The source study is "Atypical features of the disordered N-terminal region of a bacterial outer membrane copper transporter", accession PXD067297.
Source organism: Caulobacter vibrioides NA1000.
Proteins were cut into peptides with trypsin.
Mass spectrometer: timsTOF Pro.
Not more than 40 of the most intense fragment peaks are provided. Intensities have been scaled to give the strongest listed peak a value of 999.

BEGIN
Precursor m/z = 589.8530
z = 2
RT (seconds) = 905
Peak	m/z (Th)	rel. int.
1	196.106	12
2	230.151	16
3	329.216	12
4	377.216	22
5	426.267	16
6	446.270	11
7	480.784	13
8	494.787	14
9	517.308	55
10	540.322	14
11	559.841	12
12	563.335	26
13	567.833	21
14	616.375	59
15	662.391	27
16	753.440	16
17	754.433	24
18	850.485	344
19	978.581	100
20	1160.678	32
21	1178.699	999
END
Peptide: VTKPHVALTGR - confident, 99%
Mods: none
Chemical formula: C52H91N17O14
Bond coverage: 7 of 10
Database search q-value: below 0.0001
Neutral mass: 1177.691 Da
Residues whose order the peaks leave open: L8-R11
Ions assigned:
- p, 1178.699
- y8, 850.485
- y9, 978.581
- y6, 616.375
- y5, 517.308
- b6, 662.391
- b5, 563.335
- y7(2+), 377.216
- y7, 753.440
- b4, 426.267
- y10(2+), 540.322
- y9-18(2+), 480.784
- b3, 329.216
- y4, 446.270